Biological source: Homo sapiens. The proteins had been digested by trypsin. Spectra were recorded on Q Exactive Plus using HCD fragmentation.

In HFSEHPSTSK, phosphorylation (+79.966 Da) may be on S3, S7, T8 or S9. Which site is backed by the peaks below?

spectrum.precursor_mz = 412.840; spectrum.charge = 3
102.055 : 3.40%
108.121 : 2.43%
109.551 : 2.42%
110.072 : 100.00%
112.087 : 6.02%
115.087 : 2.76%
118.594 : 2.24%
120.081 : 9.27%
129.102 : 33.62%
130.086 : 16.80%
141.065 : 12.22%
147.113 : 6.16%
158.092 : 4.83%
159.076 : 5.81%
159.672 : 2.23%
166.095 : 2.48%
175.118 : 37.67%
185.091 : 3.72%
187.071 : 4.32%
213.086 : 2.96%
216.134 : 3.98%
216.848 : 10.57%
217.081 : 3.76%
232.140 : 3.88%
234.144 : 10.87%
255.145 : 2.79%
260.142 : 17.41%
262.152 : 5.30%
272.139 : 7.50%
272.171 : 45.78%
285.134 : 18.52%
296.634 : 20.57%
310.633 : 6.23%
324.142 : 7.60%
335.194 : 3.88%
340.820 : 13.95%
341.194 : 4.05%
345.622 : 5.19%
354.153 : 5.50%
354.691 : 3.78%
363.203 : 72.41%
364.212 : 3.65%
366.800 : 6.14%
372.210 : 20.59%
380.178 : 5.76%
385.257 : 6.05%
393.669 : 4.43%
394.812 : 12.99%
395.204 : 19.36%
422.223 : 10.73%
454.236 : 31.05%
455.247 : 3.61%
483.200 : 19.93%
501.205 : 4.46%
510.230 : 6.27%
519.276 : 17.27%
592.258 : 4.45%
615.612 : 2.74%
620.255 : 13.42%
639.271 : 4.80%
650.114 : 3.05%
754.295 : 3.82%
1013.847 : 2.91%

It is S3, and not S7, that fits y5^2 at 260.142, y4 at 422.223 and y5 at 519.276. Agreement with y5^2 at 260.142, y4 at 422.223 and y5 at 519.276 is found for S3 but not for T8. Fits S3, not S9: y2 at 234.144, y5^2 at 260.142 and y5 at 519.276. The site is S3, that is, HFS(ph)EHPSTSK.

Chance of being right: 99%
What each peak is:
102.055  immonium E
110.072  immonium H
120.081  immonium F
129.102  y1-H2O
130.086  y1-NH3
147.113  y1
216.134  y2-H2O
234.144  y2
260.142  y5^2
285.134  b2
310.633  b5-H3PO4^2
335.194  y3
354.153  b3-H3PO4
380.178  parent-H3PO4^3
422.223  y4
483.200  b4-H3PO4
519.276  y5
620.255  b5-H3PO4